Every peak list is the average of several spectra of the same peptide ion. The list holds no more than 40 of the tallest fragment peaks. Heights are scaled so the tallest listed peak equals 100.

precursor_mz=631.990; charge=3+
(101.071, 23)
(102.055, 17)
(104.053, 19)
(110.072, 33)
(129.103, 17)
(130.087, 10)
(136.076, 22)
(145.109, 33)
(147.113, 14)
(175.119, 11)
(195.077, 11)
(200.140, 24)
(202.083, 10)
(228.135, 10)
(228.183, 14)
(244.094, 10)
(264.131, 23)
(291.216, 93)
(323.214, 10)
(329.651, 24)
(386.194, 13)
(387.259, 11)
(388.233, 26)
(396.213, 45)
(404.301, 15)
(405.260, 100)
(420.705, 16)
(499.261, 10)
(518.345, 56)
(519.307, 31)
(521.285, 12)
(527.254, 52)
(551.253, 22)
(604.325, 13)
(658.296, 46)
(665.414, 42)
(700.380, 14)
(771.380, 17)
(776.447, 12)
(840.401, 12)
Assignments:
291.22	y1 +K[iTRAQ4plex]
405.26	y2 +N
518.35	y3 +I
665.41	y4 +F
396.21	b2 +[iTRAQ4plex]-NH
527.25	b3 +M
264.13	b3^2
658.30	b4 +M
329.65	b4^2
771.38	b5 +L
386.19	b5^2
551.25	b8^2 +SNE
388.23	y2-NH3
776.45	y5-NH3
840.40	b6-H2O
420.71	b6-H2O^2
499.26	a3
200.14	internal IN-CO
202.08	internal SN
228.14	internal IN
244.09	internal NE
101.07	Imm-Q
102.06	Imm-E
104.05	Imm-M
110.07	Imm-H
145.11	whole tag
Suggested sequence: [iTRAQ4plex]-NHMMLSNEQFINK[iTRAQ4plex]
Estimated probability: 99%
Alternative assignments: none close
Theoretical neutral mass: 1892.9481 Da; Share of listed intensity explained: 79%; Order taken from the database: N1-H2, S6-E8

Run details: Organism(s): Plasmodium falciparum. Note that fragmentation was by HCD.